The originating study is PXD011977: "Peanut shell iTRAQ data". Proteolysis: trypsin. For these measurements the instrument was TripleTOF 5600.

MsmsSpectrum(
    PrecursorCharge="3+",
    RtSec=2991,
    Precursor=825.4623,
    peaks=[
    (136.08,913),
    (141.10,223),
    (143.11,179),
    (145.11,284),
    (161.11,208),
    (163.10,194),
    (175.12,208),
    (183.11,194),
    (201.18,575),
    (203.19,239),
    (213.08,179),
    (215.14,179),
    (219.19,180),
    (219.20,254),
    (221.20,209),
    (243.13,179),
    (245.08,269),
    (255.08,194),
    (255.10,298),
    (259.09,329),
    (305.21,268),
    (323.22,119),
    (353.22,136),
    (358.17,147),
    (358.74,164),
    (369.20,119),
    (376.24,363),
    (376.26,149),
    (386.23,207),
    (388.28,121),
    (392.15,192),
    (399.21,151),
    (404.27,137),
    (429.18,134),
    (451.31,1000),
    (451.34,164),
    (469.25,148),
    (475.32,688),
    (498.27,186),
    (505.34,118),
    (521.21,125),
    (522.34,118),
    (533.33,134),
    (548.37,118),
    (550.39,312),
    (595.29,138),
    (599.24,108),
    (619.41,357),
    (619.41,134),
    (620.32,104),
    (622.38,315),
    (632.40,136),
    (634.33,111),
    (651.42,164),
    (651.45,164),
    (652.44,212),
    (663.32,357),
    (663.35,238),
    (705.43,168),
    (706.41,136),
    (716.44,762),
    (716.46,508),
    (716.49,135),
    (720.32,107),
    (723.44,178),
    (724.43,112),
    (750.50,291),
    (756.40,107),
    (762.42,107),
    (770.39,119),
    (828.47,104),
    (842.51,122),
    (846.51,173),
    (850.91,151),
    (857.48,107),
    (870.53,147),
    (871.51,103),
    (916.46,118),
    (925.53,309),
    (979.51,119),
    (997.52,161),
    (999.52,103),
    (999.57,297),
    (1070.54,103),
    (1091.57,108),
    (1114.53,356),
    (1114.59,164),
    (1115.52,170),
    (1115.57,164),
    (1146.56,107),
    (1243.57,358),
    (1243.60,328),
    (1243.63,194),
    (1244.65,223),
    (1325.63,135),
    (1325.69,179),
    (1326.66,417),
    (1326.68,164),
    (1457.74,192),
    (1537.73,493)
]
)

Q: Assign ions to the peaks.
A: {"y1": 451.31, "b2": 475.32, "y3": 619.41, "b3": 622.38, "b4-H2O": 705.43, "y4": 716.46, "b4": 723.44, "b7": 1114.59, "b8": 1243.63, "b10": 1457.74}

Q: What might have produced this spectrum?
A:
1. [+304.2054]-AVFTFEDEITSTLPPAK[+304.2054] (prob. 99%)

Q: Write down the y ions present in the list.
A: y1, y3 and y4.

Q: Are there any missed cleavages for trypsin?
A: No.

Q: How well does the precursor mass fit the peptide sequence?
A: Referenced to the computed m/z of 825.4595, the error is +3.4 ppm.